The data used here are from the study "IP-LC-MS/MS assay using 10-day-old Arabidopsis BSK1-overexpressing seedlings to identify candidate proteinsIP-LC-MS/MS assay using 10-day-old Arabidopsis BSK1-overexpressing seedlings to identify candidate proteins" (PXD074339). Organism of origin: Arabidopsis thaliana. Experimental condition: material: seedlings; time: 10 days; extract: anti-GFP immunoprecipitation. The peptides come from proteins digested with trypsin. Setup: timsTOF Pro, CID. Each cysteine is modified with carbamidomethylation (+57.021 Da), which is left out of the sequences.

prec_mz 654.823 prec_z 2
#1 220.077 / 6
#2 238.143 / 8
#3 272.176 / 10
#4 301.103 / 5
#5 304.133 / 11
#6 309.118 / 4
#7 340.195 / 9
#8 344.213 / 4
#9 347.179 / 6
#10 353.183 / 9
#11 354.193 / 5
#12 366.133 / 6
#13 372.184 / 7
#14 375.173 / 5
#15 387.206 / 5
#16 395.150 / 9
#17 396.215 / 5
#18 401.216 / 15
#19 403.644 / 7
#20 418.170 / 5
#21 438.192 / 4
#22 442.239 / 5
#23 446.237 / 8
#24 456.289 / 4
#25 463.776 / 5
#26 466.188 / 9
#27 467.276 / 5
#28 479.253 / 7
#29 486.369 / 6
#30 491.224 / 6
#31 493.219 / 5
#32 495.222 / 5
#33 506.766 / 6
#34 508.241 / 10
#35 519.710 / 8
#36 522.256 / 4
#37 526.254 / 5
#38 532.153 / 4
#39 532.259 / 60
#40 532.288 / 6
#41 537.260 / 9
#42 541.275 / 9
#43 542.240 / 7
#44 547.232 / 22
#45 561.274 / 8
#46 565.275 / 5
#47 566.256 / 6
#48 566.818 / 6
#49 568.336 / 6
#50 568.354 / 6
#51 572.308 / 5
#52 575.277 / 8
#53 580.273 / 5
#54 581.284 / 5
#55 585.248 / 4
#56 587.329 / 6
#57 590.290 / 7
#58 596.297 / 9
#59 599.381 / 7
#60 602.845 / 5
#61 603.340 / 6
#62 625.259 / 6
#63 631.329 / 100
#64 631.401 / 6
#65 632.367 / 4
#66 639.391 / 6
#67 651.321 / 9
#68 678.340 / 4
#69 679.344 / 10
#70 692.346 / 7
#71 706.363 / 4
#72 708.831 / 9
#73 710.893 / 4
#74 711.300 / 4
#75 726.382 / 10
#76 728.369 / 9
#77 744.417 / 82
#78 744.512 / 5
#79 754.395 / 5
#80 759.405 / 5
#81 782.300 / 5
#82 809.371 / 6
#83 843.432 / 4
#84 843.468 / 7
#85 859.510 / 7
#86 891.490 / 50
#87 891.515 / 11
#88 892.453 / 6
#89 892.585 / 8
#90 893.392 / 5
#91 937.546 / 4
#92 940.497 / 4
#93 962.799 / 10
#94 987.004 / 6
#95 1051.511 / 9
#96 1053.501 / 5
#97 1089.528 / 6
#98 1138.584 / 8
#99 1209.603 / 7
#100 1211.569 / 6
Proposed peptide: VASCFLVMEPR
How sure: firm
Other contenders: none
Molecular formula: C57H93N15O16S2
Calculated mass: 1307.6366 Da
Explained intensity: 43%
Bonds covered: 8 of 10
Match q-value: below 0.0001
Observed mass: 1307.631 Da
Order not fixed by the main ion series: A2-S3, P10-R11
Identified fragments: {"272.176": "y2", "401.216": "y3", "418.170": "b4", "446.237": "y7(2+)", "526.254": "y8(2+)", "532.259": "y4", "547.232": "b5-18", "561.274": "y9-17(2+)", "596.297": "y10-18(2+)", "631.329": "y5", "678.340": "b6", "744.417": "y6", "759.405": "b7-18", "891.490": "y7", "1051.511": "y8", "1209.603": "y10"}